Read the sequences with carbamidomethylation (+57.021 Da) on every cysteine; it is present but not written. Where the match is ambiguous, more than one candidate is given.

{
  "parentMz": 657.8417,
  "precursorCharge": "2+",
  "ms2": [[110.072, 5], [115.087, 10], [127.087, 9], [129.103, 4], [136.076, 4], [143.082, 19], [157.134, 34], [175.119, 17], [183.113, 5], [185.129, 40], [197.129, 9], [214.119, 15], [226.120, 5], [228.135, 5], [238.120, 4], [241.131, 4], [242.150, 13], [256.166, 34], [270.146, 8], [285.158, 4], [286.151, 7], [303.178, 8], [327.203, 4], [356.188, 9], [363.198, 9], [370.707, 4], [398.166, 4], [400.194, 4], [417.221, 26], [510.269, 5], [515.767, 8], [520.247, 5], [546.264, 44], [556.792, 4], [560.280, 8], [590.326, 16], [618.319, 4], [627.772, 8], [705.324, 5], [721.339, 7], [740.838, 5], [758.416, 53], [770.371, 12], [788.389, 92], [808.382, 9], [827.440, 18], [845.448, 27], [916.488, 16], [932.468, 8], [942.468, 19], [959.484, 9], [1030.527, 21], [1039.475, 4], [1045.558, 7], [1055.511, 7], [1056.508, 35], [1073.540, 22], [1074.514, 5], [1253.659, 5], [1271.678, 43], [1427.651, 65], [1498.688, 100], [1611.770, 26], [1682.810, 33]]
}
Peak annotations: y6 (788.389) | y4 (546.264) | y8-NH3 (1056.508) | y3 (417.221) | y8 (1073.540) | y7-NH3 (942.468) | b2 (143.082) | y1 (175.119) | b3 (242.150) | y6-H2O (770.371) | a2 (115.087) | b4 (356.188) | y7 (959.484) | y2 (303.178) | y2-NH3 (286.151) | b5-NH3 (510.269) | y3-NH3 (400.194) | AVN internal (285.158)
Likeliest peptide: AAVNK[Carbamyl]ELENQR
Confidence: 90%
Error: +0.1 ppm; Explained intensity: 33%; Bond coverage: 8 of 10; Protein match: Isoleucine--tRNA ligase (ileS, Q9HVM4); Residues: 823-833; Order not fixed by the main ion series: E6-L7

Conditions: Sample species: Pseudomonas aeruginosa BWHPSA046. Sample conditions: strain: PAO1; material: total cell lysate; extract: streptavidin enrichment of desthiobiotin-clicked proteins. Digest: trypsin. Mass spectrometer used: Q Exactive Plus. Processing: isotope clusters collapsed and converted to charge 1; other peaks left as measured.